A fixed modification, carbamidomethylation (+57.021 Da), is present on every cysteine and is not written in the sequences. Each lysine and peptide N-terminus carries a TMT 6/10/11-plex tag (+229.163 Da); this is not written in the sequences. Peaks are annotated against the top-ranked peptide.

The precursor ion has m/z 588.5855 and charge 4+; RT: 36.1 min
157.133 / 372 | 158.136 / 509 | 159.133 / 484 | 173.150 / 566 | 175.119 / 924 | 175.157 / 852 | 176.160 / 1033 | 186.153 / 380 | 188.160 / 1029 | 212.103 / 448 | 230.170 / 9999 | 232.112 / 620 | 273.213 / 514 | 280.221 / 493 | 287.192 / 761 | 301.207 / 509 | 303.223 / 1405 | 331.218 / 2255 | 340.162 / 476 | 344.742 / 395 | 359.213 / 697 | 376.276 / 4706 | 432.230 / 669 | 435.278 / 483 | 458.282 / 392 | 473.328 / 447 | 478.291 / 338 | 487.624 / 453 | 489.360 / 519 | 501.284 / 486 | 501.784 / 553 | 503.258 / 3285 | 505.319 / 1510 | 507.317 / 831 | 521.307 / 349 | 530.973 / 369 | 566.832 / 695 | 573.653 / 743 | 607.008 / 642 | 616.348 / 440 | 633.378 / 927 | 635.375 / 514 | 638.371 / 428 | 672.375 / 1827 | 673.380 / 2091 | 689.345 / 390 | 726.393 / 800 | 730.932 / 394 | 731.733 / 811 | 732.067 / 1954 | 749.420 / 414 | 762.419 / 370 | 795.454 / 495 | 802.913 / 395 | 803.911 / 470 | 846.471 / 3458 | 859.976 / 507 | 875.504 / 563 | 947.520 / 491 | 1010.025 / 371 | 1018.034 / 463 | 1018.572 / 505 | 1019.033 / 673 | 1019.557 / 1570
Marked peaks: 376.276 is y1 +K, 505.319 is y2 +E, 633.378 is y3 +Q, 762.419 is y4 +E, 730.932 is b6^2, 487.624 is b6^3, 795.454 is b7^2 +E, 859.976 is b8^2 +E, 573.653 is b8^3, 230.170 is intact tag
Likeliest peptide: KEEKEEEEQEK
Est. probability: 0.98
Modified residues: only the fixed ones
Formula: C90[13C]16H175N19[15N]4O35
Intensity explained: 32%
Bond coverage: 5 of 10
Protein match: Caldesmon 1 (Cald1, E9QA15)
Residues: 185-195
Protein's organism: Mus musculus
Neutral mass: 2350.313 Da
Stretches of unproven order: K1-E6

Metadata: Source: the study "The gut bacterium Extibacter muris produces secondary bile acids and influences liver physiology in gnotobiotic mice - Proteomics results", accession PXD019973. Species sampled: Mus musculus. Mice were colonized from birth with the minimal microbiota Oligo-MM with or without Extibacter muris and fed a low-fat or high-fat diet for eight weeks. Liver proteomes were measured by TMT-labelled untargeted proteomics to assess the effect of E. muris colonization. Recorded for this sample: material: liver. The peptides come from proteins digested with trypsin. Acquisition instrument: Q Exactive HF.